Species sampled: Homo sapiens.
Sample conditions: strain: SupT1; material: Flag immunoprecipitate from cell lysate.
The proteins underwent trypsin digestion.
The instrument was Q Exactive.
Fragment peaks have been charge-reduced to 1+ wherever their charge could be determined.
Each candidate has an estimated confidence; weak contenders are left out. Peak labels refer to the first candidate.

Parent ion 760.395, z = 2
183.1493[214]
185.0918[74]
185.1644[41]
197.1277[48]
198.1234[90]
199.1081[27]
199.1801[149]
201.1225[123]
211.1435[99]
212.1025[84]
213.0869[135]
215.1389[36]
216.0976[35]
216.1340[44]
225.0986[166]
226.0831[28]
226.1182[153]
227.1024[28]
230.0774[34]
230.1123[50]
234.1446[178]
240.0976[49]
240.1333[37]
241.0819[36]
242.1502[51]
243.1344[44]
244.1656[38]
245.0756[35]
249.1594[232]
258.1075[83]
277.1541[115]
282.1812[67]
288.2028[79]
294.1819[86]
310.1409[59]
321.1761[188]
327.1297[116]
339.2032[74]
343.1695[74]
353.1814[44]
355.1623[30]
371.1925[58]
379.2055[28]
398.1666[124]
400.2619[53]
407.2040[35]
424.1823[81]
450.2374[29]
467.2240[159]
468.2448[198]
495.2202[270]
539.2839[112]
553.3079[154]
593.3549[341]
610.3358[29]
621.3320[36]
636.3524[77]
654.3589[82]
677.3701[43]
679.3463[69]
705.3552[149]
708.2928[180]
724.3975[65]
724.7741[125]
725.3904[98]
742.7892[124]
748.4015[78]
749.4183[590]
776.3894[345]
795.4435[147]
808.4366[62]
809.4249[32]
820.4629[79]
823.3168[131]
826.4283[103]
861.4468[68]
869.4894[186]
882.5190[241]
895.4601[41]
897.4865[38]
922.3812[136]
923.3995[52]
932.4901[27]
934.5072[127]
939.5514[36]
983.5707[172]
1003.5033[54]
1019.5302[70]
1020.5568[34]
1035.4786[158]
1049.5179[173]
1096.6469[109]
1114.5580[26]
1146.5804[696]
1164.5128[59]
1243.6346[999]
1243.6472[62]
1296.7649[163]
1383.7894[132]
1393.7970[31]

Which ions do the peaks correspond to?
234.1446 [y2 +SK] | 321.1761 [y3 +S] | 468.2448 [y4 +F] | 539.2839 [y5 +A] | 749.4183 [y7 +PL] | 820.4629 [y8 +A] | 934.5072 [y9 +N] | 1049.5179 [y10 +D] | 1146.5804 [y11 +P] | 1243.6346 [y12 +P] | 277.1541 [b2 +LY] | 216.1340 [y2-H2O] | 450.2374 [y4-H2O] | 249.1594 [a2] | 282.1812 [internal APL] | 310.1409 [internal PPD] | 327.1297 [internal PDN] | 398.1666 [internal PDNA] | 424.1823 [internal PPDN] | 495.2202 [internal PPDNA]

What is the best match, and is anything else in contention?
LYPPDNAPLAFSSK (high, 99%)

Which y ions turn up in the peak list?
y2, y3, y4, y5, y7, y8, y9, y10, y11 and y12.

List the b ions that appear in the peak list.
b2.